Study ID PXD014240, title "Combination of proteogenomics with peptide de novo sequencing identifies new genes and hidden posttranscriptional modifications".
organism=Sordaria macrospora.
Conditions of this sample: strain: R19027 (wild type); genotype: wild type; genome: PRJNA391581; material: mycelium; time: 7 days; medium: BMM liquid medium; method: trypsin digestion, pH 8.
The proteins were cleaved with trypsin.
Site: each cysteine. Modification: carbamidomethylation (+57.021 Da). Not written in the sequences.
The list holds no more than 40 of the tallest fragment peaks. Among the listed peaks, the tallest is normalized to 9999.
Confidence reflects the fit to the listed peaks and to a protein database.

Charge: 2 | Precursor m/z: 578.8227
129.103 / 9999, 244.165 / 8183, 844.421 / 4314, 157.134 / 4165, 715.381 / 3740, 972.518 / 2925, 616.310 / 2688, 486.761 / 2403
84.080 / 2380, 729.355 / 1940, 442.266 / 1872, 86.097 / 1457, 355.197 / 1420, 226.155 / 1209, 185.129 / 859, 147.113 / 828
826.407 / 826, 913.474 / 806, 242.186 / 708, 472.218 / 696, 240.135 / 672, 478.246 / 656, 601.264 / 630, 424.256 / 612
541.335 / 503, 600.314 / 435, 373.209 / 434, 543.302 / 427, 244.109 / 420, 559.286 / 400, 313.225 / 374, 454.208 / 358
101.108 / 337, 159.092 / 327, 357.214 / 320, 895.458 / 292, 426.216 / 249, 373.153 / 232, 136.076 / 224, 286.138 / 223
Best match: ALKEVGWEPK (confidence 99%)
Modifications: none; Mass error: +1.8 ppm; Backbone bonds with an ion: 9 of 9; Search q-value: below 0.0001; From protein: Leukotriene A-4 hydrolase homolog (SMACR_09169, A0A8S9A0X3); Residues: 783-792; Precursor neutral mass: 1155.631 Da
Fragment annotation: y1 (147.113), y2 (244.165), y3 (373.209), y4 (559.286), y5 (616.310), y6 (715.381), y7 (844.421), y8 (972.518), y8 2+ (486.761), y9 2+ (543.302), b2 (185.129), b3 (313.225), b4 (442.266), b5 (541.335), b8 (913.474), y1-H2O (129.103), y2-H2O (226.155), y3-H2O (355.197), y7-H2O (826.407), y8-NH3 2+ (478.246), b4-H2O (424.256), a2 (157.134), int(LK) (242.186), int(GW) (244.109), int(EVG) (286.138), int(KEV) (357.214), int(GWE) (373.153), int(EVGW) (472.218), immonium K-NH3 (84.080), immonium L/I (86.097), immonium K (101.108), immonium W (159.092)